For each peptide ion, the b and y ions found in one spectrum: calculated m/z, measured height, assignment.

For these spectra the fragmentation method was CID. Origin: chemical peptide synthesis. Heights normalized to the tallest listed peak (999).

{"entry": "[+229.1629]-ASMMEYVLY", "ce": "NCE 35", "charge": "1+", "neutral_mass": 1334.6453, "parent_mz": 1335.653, "mz_values": [1154.579, 1041.495, 942.426, 779.363, 650.320, 519.280, 388.239], "intensity_values": [809, 999, 689, 360, 90, 50, 10], "ann": ["b8", "b7", "b6", "b5", "b4", "b3", "b2"]}

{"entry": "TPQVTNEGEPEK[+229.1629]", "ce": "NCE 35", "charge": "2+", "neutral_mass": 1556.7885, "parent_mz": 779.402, "mz_values": [1359.695, 1231.637, 1182.527, 1132.568, 1031.521, 956.432, 917.478, 827.389, 788.435, 770.368, 731.414, 728.878, 680.351, 641.325, 616.322, 602.371, 566.788, 527.282, 505.318, 426.235, 376.276, 327.166], "intensity_values": [10, 90, 40, 300, 160, 320, 140, 40, 330, 430, 200, 50, 100, 40, 20, 999, 10, 50, 30, 80, 130, 20], "ann": ["y10", "y9", "b11", "y8", "y7", "b9", "y6", "b8", "y5", "b7", "y4", "y11^2", "y10^2", "b6", "y9^2", "y3", "y8^2", "b5", "y2", "b4", "y1", "b3"]}

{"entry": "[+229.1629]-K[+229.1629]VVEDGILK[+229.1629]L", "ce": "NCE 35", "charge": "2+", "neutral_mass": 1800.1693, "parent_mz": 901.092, "mz_values": [1312.824, 1214.756, 1199.740, 1115.687, 1086.656, 1029.635, 1016.619, 914.608, 835.545, 785.565, 772.549, 715.528, 686.497, 656.916, 602.444, 600.374, 587.428, 543.832, 515.321, 489.360], "intensity_values": [120, 150, 120, 110, 50, 999, 90, 110, 869, 110, 949, 20, 110, 40, 110, 20, 200, 30, 30, 140], "ann": ["b8", "y9", "b7", "y8", "b6", "b5", "y7", "b4", "b9^2", "b3", "y5", "y4", "b2", "b8^2", "y3", "b7^2", "b1", "b6^2", "b5^2", "y2"]}

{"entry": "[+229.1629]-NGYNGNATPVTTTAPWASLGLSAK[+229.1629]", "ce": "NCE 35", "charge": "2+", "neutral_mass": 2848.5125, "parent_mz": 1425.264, "mz_values": [1945.961, 1930.085, 1874.923, 1829.037, 1731.984, 1632.916, 1591.791, 1531.868, 1520.754, 1430.820, 1329.773, 1318.659, 1258.736, 1217.611, 1161.683, 1118.543, 1086.597, 1021.490, 975.604, 920.442, 904.567, 849.405, 817.534, 735.362, 704.450, 678.341, 647.429, 564.298, 534.345, 447.313], "intensity_values": [80, 90, 50, 679, 30, 260, 380, 170, 140, 20, 300, 120, 999, 250, 40, 10, 10, 739, 200, 310, 260, 240, 110, 30, 220, 80, 50, 50, 110, 20], "ann": ["b17", "y17", "b16", "y16", "y15", "y14", "b14", "y13", "b13", "y12", "y11", "b11", "y10", "b10", "y9", "b9", "y20^2", "b8", "y8", "b7", "y7", "b6", "y6", "b5", "y5", "b4", "y4", "b3", "y3", "y2"]}

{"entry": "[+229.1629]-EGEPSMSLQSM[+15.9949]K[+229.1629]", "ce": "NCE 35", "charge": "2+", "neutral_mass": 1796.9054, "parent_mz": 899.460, "mz_values": [1253.643, 1188.577, 860.402, 545.277, 376.276, 359.213], "intensity_values": [428, 143, 143, 999, 143, 143], "ann": ["y9", "b9", "b6", "b3", "y1", "b1"]}

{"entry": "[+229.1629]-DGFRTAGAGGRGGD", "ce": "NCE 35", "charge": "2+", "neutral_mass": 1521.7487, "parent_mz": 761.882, "mz_values": [1178.566, 877.473, 818.375, 717.327, 705.388, 695.363, 666.852, 646.290, 638.341, 589.787, 531.780, 518.232, 345.197], "intensity_values": [70, 10, 30, 50, 789, 539, 20, 20, 100, 999, 10, 10, 110], "ann": ["y13", "b6", "y10", "y9", "b4", "b13^2", "b12^2", "y8", "b11^2", "y13^2", "b9^2", "y6", "b1"]}

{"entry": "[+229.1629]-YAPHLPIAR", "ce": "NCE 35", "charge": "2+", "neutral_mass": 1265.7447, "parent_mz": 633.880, "mz_values": [1092.640, 1021.603, 908.519, 874.526, 811.466, 803.489, 706.436, 698.382, 569.377, 561.323, 546.824, 511.305, 464.271, 456.293, 454.763, 437.767, 406.237, 402.248, 393.234, 359.240, 353.722, 349.695, 285.192, 246.156, 228.650], "intensity_values": [140, 40, 40, 480, 470, 999, 100, 320, 160, 90, 70, 150, 589, 270, 669, 40, 120, 20, 450, 20, 20, 170, 20, 10, 30], "ann": ["b8", "b7", "b6", "y8", "b5", "y7", "y6", "b4", "y5", "b3", "b8^2", "b7^2", "b2", "y4", "b6^2", "y8^2", "b5^2", "y7^2", "b1", "y3", "y6^2", "b4^2", "y5^2", "y2", "y4^2"]}

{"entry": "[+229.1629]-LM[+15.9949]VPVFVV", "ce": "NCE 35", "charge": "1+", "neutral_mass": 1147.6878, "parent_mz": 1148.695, "mz_values": [1031.616, 932.548, 806.448, 785.479, 686.411, 659.413, 589.358, 560.344, 490.290, 343.254], "intensity_values": [999, 519, 20, 220, 20, 20, 490, 80, 220, 50], "ann": ["b7", "b6", "y7", "b5", "b4", "y6", "b3", "y5", "b2", "b1"]}

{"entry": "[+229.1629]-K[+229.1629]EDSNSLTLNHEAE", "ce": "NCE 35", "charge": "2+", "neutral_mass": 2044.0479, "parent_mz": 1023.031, "mz_values": [1560.863, 1458.634, 1446.820, 1333.736, 1329.592, 1232.689, 1214.565, 1127.533, 1119.605, 1032.573, 949.505, 918.530, 913.986, 849.465, 831.498, 813.374, 780.935, 723.914, 716.471, 712.326, 667.372, 616.848, 599.242, 587.428, 564.270, 485.199], "intensity_values": [169, 24, 36, 24, 24, 48, 72, 12, 24, 24, 578, 12, 301, 229, 156, 36, 999, 108, 60, 36, 60, 24, 24, 96, 12, 12], "ann": ["b10", "y13", "b9", "b8", "y12", "b7", "y11", "y10", "b6", "b5", "b13^2", "b4", "b12^2", "b11^2", "b3", "y7", "b10^2", "b9^2", "b2", "y6", "b8^2", "b7^2", "y5", "b1", "y10^2", "y4"]}

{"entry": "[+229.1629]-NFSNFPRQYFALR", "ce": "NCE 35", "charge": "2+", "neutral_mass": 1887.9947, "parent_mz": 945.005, "mz_values": [1714.890, 1601.806, 1545.796, 1530.769, 1398.728, 1383.701, 1311.696, 1220.637, 1197.653, 1092.579, 1050.584, 953.532, 936.478, 857.949, 839.425, 801.407, 797.430, 773.402, 765.888, 699.867, 692.357, 669.372, 656.352, 610.822, 599.330, 578.314, 546.793, 525.796, 506.309, 491.282, 477.269, 359.240, 344.213, 288.203], "intensity_values": [167, 42, 23, 28, 60, 37, 14, 37, 33, 98, 107, 14, 999, 218, 297, 344, 125, 93, 144, 51, 223, 70, 33, 23, 23, 60, 46, 5, 28, 181, 14, 28, 70, 9], "ann": ["b12", "b11", "y12", "b10", "y11", "b9", "y10", "b8", "y9", "b7", "y8", "y7", "b6", "b12^2", "b5", "b11^2", "y6", "y12^2", "b10^2", "y11^2", "b4", "y5", "y10^2", "b8^2", "y9^2", "b3", "b7^2", "y8^2", "y4", "b2", "y7^2", "y3", "b1", "y2"]}

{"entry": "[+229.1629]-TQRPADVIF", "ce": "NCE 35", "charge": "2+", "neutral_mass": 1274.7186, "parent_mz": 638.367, "mz_values": [1110.647, 997.563, 945.515, 898.494, 817.457, 661.356, 615.378, 564.303, 555.827, 499.285, 473.261, 459.276, 449.751, 392.237, 378.239, 331.218, 279.170], "intensity_values": [30, 90, 20, 40, 10, 20, 90, 30, 609, 390, 20, 20, 999, 20, 20, 10, 20], "ann": ["b8", "b7", "y8", "b6", "y7", "y6", "b3", "y5", "b8^2", "b7^2", "y8^2", "b2", "b6^2", "b5^2", "y3", "b1", "y2"]}

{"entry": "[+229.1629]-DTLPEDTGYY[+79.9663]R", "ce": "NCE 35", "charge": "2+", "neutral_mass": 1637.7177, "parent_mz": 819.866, "mz_values": [1464.613, 1294.535, 1221.584, 1193.487, 1080.403, 1058.520, 1001.499, 983.351, 900.451, 854.308, 785.424, 739.281, 656.382, 638.233, 581.212, 559.329, 446.245, 418.149, 345.197], "intensity_values": [40, 130, 40, 80, 509, 40, 50, 50, 889, 110, 130, 999, 10, 70, 10, 430, 160, 60, 150], "ann": ["b10", "y10", "b9", "y9", "y8", "b8", "b7", "y7", "b6", "y6", "b5", "y5", "b4", "y4", "y3", "b3", "b2", "y2", "b1"]}

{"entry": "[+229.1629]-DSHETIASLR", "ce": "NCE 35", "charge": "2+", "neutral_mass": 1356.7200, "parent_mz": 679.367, "mz_values": [1183.616, 1070.532, 1013.537, 983.500, 926.505, 912.462, 799.378, 789.446, 698.331, 660.404, 592.311, 569.288, 559.356, 535.769, 507.272, 492.253, 463.756, 456.735, 446.272, 432.229, 400.193, 375.235, 345.197], "intensity_values": [187, 125, 999, 375, 437, 375, 187, 312, 624, 749, 250, 562, 187, 62, 187, 312, 250, 375, 187, 312, 500, 125, 874], "ann": ["b9", "b8", "y9", "b7", "y8", "b6", "b5", "y7", "b4", "y6", "b9^2", "b3", "y5", "b8^2", "y9^2", "b7^2", "y8^2", "b6^2", "y4", "b2", "b5^2", "y3", "b1"]}

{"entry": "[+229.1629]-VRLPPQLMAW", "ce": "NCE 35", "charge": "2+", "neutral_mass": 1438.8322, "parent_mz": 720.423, "mz_values": [1235.750, 1164.712, 1111.608, 1033.672, 955.507, 920.588, 842.423, 745.370, 695.477, 648.317, 618.378, 598.424, 582.860, 520.259, 517.340, 485.340, 460.798, 407.175, 396.768, 329.239, 276.134, 205.097], "intensity_values": [70, 100, 40, 140, 20, 100, 160, 20, 40, 20, 999, 100, 809, 10, 559, 80, 190, 10, 20, 20, 50, 10], "ann": ["b9", "b8", "y9", "b7", "y8", "b6", "y7", "y6", "b4", "y5", "b9^2", "b3", "b8^2", "y4", "b7^2", "b2", "b6^2", "y3", "b5^2", "b1", "y2", "y1"]}